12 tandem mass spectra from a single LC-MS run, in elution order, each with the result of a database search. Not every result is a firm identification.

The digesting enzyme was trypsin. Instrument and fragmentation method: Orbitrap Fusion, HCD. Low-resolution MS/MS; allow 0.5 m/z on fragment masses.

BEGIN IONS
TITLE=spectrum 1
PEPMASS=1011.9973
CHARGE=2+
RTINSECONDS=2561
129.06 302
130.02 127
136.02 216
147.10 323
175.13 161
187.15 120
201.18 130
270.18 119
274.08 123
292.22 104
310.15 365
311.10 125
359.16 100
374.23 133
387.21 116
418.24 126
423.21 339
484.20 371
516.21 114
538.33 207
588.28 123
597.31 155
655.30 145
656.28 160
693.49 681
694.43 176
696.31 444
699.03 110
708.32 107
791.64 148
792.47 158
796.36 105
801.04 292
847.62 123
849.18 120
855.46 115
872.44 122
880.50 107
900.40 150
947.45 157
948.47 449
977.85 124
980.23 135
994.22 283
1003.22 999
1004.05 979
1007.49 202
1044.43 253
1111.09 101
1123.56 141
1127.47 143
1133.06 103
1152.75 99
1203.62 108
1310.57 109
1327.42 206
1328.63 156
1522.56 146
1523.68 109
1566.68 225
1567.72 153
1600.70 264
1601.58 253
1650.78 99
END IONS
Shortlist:
1. Q[+0.9840]WQERGNNLTVSADLYK: likely, 65%
2. QWQERGN[+0.9840]NLTVSADLYK: long shot, 25%
Peaks accounted for, taking the likeliest candidate: 129.06 is y1-H2O; 136.02 is Y immonium; 147.10 is y1; 292.22 is y2-H2O; 310.15 is y2; 423.21 is y3; 538.33 is y4; 696.31 is y6; 801.04 is b14++; 872.44 is a7; 900.40 is b7; 947.45 is y16++; 1003.22 is prec-H2O++; 1123.56 is y10; 1127.47 is b9; 1310.57 is b11-NH3; 1600.70 is b14; 1601.58 is b14 13C

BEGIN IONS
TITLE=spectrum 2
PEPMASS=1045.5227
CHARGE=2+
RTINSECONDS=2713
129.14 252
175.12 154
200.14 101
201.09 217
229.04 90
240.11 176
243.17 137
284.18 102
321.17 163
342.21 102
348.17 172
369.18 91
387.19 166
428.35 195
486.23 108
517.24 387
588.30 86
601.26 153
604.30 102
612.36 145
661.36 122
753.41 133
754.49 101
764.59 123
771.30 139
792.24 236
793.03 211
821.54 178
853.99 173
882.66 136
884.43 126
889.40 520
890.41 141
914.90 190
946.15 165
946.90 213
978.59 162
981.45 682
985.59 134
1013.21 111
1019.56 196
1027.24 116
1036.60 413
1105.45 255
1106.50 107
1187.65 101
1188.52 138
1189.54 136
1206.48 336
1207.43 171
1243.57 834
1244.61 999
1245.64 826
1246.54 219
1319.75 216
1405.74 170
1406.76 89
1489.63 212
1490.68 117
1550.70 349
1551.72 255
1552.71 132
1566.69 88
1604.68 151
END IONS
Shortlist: unidentified

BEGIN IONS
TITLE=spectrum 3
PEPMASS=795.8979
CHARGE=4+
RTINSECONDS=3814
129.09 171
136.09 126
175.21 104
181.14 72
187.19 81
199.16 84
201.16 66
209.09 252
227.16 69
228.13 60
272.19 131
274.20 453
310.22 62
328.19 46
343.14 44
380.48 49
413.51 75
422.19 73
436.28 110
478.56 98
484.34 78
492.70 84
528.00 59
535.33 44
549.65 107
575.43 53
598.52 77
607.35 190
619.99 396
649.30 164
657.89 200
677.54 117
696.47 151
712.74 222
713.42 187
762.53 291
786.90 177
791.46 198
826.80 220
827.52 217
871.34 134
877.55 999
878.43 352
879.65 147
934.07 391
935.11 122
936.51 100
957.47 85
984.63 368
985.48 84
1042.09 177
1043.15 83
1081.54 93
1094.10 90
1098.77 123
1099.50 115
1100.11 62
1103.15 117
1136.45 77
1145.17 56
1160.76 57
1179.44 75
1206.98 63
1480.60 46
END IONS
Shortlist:
1. KFAHSN[+0.9840]GQLNDTLTEVADGTLRDLGHDVR: toss-up, 50%
2. KFAHSNGQLN[+0.9840]DTLTEVADGTLRDLGHDVR: toss-up, 40%
3. KFAHSNGQ[+0.9840]LNDTLTEVADGTLRDLGHDVR: long shot, 10%
Peaks accounted for, taking the likeliest candidate: 175.21 is y1; 274.20 is y2; 436.28 is b8++; 484.34 is b4; 492.70 is b9++; 607.35 is b11++; 619.99 is y11++; 657.89 is b12++; 677.54 is y12++; 696.47 is y6; 762.53 is y14++; 826.80 is y15++ or y23-H2O+++; 871.34 is b8; 877.55 is y16++; 934.07 is y17++; 984.63 is b9 or y18++; 1042.09 is y19++ or b20-H2O++; 1081.54 is b10-NH3; 1098.77 is b10 or b21-H2O++; 1099.50 is y20++

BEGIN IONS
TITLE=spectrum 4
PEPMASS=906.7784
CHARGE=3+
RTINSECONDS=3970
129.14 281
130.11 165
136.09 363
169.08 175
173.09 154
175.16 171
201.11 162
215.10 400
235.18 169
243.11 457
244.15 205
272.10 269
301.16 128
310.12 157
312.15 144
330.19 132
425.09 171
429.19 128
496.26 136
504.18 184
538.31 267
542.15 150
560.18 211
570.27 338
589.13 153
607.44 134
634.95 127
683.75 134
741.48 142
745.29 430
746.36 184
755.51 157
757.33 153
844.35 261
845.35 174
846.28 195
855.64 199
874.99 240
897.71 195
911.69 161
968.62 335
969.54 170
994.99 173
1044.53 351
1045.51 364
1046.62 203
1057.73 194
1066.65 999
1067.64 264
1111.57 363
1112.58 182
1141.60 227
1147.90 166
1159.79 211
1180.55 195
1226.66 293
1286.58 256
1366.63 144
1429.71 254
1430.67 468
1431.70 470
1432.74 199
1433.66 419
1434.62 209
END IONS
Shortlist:
1. ASNQGEPVILDIN[+0.9840]ADAGKAYADTVER: very likely, 90%
Peaks accounted for: 136.09 is Y immonium; 175.16 is y1; 310.12 is y5++; 504.18 is y4; 683.75 is y13++; 741.48 is y14++; 855.64 is y16++; 968.62 is y18++; 1057.73 is y20-H2O++; 1066.65 is y20++; 1159.79 is y22++; 1180.55 is y11; 1366.63 is y13

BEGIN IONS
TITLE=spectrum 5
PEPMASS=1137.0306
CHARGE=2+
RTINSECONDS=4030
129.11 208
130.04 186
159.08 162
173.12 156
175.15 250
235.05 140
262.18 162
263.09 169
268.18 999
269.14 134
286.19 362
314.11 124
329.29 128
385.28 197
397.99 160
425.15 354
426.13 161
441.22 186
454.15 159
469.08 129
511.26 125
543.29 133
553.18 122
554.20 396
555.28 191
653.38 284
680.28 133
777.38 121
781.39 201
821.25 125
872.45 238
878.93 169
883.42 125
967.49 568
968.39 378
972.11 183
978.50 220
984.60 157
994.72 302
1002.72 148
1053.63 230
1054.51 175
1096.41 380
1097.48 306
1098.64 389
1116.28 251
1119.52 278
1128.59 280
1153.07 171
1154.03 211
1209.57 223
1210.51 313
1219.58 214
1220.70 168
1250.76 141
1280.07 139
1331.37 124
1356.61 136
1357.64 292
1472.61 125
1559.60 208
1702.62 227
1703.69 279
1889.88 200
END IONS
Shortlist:
1. ATIVN[+0.9840]AGSSDFLEGEQVEYSR: toss-up, 45%
2. ATIVNAGSSDFLEGEQ[+0.9840]VEYSR: toss-up, 40%
Peaks accounted for, taking the likeliest candidate: 173.12 is b2; 175.15 is y1; 262.18 is y2; 268.18 is b3-H2O; 286.19 is b3; 385.28 is b4; 425.15 is y3; 543.29 is a6; 553.18 is b6-H2O; 554.20 is y4; 555.28 is y4 13C; 653.38 is y5; 781.39 is y6; 967.49 is y8; 968.39 is y8 13C; 994.72 is y18++; 1096.41 is y9; 1097.48 is y9 13C; 1209.57 is y10; 1356.61 is y11; 1702.62 is y15; 1703.69 is y15 13C

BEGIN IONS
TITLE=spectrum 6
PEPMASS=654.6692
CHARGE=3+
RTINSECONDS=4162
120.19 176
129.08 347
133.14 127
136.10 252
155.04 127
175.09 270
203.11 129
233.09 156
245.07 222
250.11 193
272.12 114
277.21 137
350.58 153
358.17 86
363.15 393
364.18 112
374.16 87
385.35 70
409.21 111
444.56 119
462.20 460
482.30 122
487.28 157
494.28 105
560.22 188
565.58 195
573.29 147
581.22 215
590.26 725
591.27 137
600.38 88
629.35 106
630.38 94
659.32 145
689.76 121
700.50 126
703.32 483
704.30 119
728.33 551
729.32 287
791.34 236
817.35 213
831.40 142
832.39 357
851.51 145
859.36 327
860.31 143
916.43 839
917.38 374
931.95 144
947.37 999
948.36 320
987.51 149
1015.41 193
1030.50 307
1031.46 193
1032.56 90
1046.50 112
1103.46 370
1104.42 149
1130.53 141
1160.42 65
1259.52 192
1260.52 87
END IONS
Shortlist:
1. [+42.0106]-VPKDVFMGVDELQVGMR: toss-up, 45%
2. VPK[+42.0106]DVFMGVDELQVGMR: long shot, 10%
Peaks accounted for, taking the likeliest candidate: 175.09 is y1; 363.15 is y3; 364.18 is y3 13C; 462.20 is y4; 482.30 is b4; 565.58 is b10++; 581.22 is b5; 590.26 is y5; 591.27 is y5 13C; 703.32 is y6; 704.30 is y6 13C; 728.33 is b6; 729.32 is b6 13C; 791.34 is b14-H2O++; 831.40 is a7; 832.39 is y7; 859.36 is b7; 860.31 is b7 13C; 916.43 is b8; 917.38 is b8 13C; 947.37 is y8; 948.36 is y8 13C; 1015.41 is b9; 1046.50 is y9; 1103.46 is y10; 1104.42 is y10 13C; 1130.53 is b10; 1259.52 is b11; 1260.52 is b11 13C

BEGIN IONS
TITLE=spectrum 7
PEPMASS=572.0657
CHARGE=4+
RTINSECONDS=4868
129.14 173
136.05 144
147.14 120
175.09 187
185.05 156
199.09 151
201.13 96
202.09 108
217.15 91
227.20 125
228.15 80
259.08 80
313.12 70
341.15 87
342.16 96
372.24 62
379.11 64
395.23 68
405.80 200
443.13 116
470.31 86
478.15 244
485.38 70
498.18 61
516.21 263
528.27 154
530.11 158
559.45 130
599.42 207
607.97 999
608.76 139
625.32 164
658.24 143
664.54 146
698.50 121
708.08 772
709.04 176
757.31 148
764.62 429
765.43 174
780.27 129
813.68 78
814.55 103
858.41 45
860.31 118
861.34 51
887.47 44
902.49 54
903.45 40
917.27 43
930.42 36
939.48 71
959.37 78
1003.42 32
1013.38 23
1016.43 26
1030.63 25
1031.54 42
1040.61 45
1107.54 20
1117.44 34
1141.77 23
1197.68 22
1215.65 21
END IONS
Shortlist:
1. NSGLASQVISLPPFQVDLSRR via the M+1 peak: likely, 75%
2. NSGLASQVISIPPFQVDLSRR via the M+1 peak: long shot, 20%
Peaks accounted for, taking the likeliest candidate: 175.09 is y1; 185.05 is b2-NH3; 202.09 is b2; 259.08 is b3; 313.12 is y2-H2O; 372.24 is b4; 405.80 is y10+++; 443.13 is b5; 470.31 is b10-H2O++; 530.11 is b6; 559.45 is y9++; 607.97 is y10++; 658.24 is b7; 664.54 is y11++; 708.08 is y12++; 757.31 is b8; 764.62 is y13++; 939.48 is b10-H2O; 1003.42 is y8-NH3; 1013.38 is y18++; 1117.44 is y9

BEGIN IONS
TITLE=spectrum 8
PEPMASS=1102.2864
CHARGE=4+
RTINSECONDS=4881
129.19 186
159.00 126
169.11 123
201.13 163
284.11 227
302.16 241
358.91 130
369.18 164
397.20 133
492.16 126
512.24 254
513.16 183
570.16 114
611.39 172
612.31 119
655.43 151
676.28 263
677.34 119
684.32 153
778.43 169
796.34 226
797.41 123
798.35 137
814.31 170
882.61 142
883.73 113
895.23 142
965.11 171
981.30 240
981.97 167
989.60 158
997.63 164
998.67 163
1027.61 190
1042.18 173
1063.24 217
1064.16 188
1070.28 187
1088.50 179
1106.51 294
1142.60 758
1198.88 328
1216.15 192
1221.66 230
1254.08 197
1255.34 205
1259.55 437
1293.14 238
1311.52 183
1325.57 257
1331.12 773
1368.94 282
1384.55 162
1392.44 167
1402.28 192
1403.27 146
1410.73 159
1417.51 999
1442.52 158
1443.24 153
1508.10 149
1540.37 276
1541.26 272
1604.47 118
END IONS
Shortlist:
1. EATIDVNALAAKQPVTEQEIASYYEQNKNNFM[+15.9949]TPEQ[+0.9840]FR via the M+1 peak: long shot, 35%
2. EATIDVNALAAKQPVTEQEIASYYEQNKNNFM[+15.9949]TPEQFR via the M+2 peak: long shot, 30%
3. EATIDVNALAAKQPVTEQEIASYYEQNKNN[+0.9840]FM[+15.9949]TPEQFR via the M+1 peak: long shot, 5%
4. EATIDVNALAAKQPVTEQEIASYYEQN[+0.9840]KNNFM[+15.9949]TPEQFR via the M+1 peak: long shot, 5%
Peaks accounted for, taking the likeliest candidate: 201.13 is b2; 284.11 is b3-H2O; 302.16 is b3; 397.20 is b4-H2O; 512.24 is b5-H2O; 611.39 is b6-H2O; 778.43 is y6; 796.34 is b8-H2O; 814.31 is b8; 981.97 is y15++; 1027.61 is y25+++; 1070.28 is y26+++; 1142.60 is y18++; 1198.88 is y19++; 1259.55 is y32+++; 1325.57 is b13; 1331.12 is y34+++; 1392.44 is y22++; 1410.73 is y11-H2O; 1442.52 is y23++

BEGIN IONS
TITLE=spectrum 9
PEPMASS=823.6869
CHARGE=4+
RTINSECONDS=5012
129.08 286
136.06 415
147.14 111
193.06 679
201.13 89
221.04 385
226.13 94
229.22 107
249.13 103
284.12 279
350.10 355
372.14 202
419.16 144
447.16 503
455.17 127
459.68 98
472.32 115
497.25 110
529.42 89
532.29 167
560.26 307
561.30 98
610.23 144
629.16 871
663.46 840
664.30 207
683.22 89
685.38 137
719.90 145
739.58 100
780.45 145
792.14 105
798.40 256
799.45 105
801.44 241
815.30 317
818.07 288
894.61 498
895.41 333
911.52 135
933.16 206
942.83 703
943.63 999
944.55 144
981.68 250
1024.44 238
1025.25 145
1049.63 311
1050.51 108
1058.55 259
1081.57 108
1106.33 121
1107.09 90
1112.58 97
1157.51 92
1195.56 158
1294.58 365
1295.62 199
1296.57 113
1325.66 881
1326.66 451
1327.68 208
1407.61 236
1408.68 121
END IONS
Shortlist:
1. GYEFIN[+0.9840]DIKGGVIPGEYIPAVDKGIQEQLK: very likely, 90%
Peaks accounted for: 129.08 is y1-H2O; 136.06 is Y immonium; 147.14 is y1; 193.06 is a2; 221.04 is b2; 350.10 is b3; 472.32 is y8++; 497.25 is b4; 610.23 is b5; 629.16 is y17+++; 663.46 is y12++; 719.90 is y13++; 780.45 is y22+++; 798.40 is y7-NH3; 799.45 is y7-NH3 13C; 801.44 is y14++; 815.30 is y7; 894.61 is y16++; 942.83 is y17++; 943.63 is y8; 944.55 is y8 13C; 981.68 is y27+++; 1058.55 is y9; 1081.57 is b9; 1106.33 is y21++; 1157.51 is y10; 1195.56 is b11; 1294.58 is b12; 1295.62 is b12 13C; 1325.66 is y12; 1326.66 is y12 13C; 1407.61 is b13; 1408.68 is b13 13C

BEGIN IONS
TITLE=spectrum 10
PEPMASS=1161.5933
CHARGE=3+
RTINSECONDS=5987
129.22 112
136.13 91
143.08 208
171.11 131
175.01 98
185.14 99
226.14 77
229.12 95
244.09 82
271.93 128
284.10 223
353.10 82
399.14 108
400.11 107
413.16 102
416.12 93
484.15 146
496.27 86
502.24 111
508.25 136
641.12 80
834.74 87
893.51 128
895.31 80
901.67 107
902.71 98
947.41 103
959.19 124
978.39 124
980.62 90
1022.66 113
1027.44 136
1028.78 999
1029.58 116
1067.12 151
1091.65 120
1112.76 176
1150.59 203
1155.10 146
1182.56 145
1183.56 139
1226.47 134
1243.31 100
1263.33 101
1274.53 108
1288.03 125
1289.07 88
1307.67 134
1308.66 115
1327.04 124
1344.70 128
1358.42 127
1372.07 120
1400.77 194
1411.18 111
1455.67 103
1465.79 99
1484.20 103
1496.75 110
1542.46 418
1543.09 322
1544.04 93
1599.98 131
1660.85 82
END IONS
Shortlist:
1. GLIDPGESVYEAANRELKEEVGFGANDLTFLK via the M+1 peak: very likely, 90%
Peaks accounted for: 136.13 is Y immonium; 143.08 is a2; 171.11 is b2; 284.10 is b3; 399.14 is b4; 496.27 is b5; 508.25 is y4; 978.39 is y9; 1027.44 is b19-H2O++; 1028.78 is y28+++; 1067.12 is y29+++; 1112.76 is b31+++; 1150.59 is b21++; 1182.56 is y11; 1226.47 is y22++; 1274.53 is a13; 1307.67 is y23++ or b25-H2O++; 1400.77 is y25++; 1542.46 is y28++; 1599.98 is y29++

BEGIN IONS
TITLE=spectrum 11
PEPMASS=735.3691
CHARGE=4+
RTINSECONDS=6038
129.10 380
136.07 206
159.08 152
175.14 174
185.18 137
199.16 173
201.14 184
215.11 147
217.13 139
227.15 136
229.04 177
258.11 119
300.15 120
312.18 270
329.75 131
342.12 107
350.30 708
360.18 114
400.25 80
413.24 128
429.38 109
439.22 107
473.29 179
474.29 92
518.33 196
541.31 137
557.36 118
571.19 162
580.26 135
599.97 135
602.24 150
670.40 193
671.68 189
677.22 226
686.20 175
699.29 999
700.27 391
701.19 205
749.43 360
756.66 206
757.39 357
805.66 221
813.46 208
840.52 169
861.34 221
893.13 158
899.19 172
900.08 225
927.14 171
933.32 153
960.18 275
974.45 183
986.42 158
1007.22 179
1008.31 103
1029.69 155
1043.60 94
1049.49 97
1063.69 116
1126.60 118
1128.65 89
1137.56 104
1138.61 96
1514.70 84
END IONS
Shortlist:
1. DRPMAVDGKVEILPMM[+15.9949]YLALSYDHR via the M+2 peak: toss-up, 50%
2. DRPMAVDGKVEILPM[+15.9949]MYLALSYDHR via the M+2 peak: toss-up, 45%
Peaks accounted for, taking the likeliest candidate: 136.07 is Y immonium; 175.14 is y1; 185.18 is b3++; 312.18 is y2; 571.19 is b5; 580.26 is y14+++; 599.97 is b11++; 670.40 is b6; 677.22 is y5; 699.29 is y17+++; 756.66 is y19+++ or y12++; 813.46 is y13++; 861.34 is y7; 974.45 is y8; 1029.69 is b18-H2O++; 1137.56 is y9

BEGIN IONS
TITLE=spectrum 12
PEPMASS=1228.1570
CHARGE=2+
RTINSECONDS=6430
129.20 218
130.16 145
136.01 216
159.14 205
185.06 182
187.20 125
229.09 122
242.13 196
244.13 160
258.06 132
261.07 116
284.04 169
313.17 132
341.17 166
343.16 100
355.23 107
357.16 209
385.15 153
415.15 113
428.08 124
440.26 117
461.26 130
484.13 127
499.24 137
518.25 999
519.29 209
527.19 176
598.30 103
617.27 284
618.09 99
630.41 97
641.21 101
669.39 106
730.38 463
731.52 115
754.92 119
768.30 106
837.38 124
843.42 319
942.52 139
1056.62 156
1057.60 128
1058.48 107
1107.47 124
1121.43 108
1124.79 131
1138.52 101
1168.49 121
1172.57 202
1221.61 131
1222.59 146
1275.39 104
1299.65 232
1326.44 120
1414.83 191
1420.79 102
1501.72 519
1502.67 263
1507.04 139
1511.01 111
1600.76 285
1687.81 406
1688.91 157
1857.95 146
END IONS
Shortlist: unknown